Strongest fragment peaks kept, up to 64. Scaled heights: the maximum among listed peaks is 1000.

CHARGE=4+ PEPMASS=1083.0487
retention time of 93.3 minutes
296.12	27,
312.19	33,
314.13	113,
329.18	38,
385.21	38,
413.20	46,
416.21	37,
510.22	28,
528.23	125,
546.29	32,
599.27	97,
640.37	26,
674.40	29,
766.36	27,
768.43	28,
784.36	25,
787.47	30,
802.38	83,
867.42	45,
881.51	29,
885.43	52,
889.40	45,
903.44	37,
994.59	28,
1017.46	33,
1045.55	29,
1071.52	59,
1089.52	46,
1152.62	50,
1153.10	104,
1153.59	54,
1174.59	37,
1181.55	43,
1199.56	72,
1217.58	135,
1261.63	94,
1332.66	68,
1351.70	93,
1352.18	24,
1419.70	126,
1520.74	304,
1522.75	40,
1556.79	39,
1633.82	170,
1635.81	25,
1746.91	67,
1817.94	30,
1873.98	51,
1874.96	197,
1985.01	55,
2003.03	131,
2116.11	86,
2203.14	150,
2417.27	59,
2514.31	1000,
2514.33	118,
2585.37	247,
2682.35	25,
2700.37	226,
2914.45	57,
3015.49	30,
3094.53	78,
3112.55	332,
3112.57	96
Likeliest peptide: TVQSPTSTTWQPTDVDAPITSLQGALITSASEEEIKEIER
Certainty: firm, 99%
Elemental formula: C186H302N48O70 | Monoisotopic mass: 4328.1547 Da | Mass error: +2.5 ppm | Matched intensity: 61% | Backbone bonds with an ion: 27 of 39 | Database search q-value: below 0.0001 | Protein: Uncharacterized protein (SMACR_01642, A0A8S9A276) | Species: Sordaria macrospora | Neutral mass: 4328.166 Da
Explained peaks: 1520.74 [y(13)] | 2585.37 [y(24)] | 2700.37 [y(25)] | 1874.96 [y(17)] | 1633.82 [y(14)] | 2203.14 [y(20)] | 1217.58 [b(11)] | 2003.03 [y(18)] | 1419.70 [y(12)] | 528.23 [int(PTDVD)] | 2514.33 [y(23)] | 314.13 [int(PTD)] | 599.27 [int(PTDVDA)] | 3112.57 [y(29)] | 1261.63 [y(10)] | 2116.11 [y(19)] | 3094.53 [y(29)-H2O] | 1199.56 [b(11)-H2O] | 1332.66 [y(11)] | 1746.91 [y(15)] | 2417.27 [y(22)] | 1071.52 [b(10)-H2O] | 2914.45 [y(27)] | 1985.01 [y(18)-H2O] | 885.43 [b(9)-H2O] | 1152.62 [y(21)^2] | 413.20 [int(PTDV)] | 1089.52 [b(10)] | 1556.79 [y(29)^2] | 329.18 [b(3)] | 903.44 [b(9)] | 416.21 [b(4)] | 1174.59 [y(9)] | 312.19 [int(PIT)] | 546.29 [y(4)] | 1817.94 [y(16)] | 787.47 [y(6)] | 3015.49 [y(28)] | 1045.55 [y(8)] | 640.37 [int(PITSLQ)] | 2682.35 [y(25)-H2O]

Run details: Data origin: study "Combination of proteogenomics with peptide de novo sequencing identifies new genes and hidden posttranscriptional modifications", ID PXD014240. The sample originates from Sordaria macrospora. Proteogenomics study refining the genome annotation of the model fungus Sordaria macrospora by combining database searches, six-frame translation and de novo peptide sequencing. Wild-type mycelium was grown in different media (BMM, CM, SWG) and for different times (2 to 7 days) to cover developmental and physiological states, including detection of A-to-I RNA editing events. The sample: strain: R19027 (wild type); genotype: wild type; genome: PRJNA391581; material: mycelium; time: 7 days; medium: BMM liquid medium; method: trypsin digestion, pH 8. Proteins were cut into peptides with trypsin.